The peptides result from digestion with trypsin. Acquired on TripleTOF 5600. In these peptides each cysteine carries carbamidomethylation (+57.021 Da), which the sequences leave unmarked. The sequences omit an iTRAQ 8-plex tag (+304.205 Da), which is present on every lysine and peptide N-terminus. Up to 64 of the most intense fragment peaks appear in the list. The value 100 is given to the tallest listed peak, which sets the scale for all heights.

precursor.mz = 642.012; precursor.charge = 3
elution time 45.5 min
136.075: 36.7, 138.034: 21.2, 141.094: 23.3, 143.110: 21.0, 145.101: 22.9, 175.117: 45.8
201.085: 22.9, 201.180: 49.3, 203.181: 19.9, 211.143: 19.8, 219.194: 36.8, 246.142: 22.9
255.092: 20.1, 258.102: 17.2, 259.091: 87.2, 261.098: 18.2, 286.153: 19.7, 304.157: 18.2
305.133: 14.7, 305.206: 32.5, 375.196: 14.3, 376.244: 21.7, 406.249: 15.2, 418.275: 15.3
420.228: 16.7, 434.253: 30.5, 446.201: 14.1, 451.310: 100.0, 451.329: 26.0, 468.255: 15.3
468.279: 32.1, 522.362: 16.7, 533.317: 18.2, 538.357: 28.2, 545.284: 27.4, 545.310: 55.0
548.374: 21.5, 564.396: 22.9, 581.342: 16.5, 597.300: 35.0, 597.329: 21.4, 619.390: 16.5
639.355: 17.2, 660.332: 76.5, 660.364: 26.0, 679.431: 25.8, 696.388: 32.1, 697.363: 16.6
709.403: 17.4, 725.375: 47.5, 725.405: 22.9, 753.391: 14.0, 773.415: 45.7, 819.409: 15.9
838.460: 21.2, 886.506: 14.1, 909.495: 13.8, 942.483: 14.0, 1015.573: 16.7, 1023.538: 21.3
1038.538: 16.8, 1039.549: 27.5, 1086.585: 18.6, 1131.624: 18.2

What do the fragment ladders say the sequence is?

The 3+ precursor ion, m/z 642.012, has neutral mass 1923.014 Da.

y series, reading in from the C-terminus, initial value water plus a proton (19.018):
y1 175.117: +156.099 = R
y2 304.157: +129.040 = E
y3 375.196: +71.039 = A
y5 545.310: +170.114 = maybe A + V, or G + L/I; order not shown
y6 660.332: +115.022 = a mass that would fit D
y7 773.415: +113.083 = L/I
y8 886.506: +113.091 = L/I
y10 1086.585: +200.079 = maybe A + E; order not shown
Taking the last y ion from MH+ leaves 837.44 = residues left unassigned

Start at 1.007 (a proton) and follow the b series from the N-terminus:
b1 468.279: +467.272 = Y with the terminal +304.21
b2 597.329: +129.050 = E
b3 725.375: +128.046 = Q
b4 838.460: +113.085 = L/I
b5 909.495: +71.035 = A
b6 1038.538: +129.043 = E

These steps get as far as YEQLAELL<115.022><170.114>AER, leaving the gaps open. L is written for L/I.

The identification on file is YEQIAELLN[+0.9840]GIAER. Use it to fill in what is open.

N[+0.9840] accounts for the 115.022 gap (calc. 115.027).
GI accounts for the 170.114 gap (calc. 170.106).
Peptide mass: 1923.026 Da (calculated).

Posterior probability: 99%
Fragment ions:
136.075,imm(Y)
175.117,y1
286.153,y2-H2O
304.157,y2
375.196,y3
468.279,b1
545.310,y5
597.329,b2
660.332,y6
725.375,b3
773.415,y7
838.460,b4
886.506,y8
909.495,b5
1038.538,b6
1086.585,y10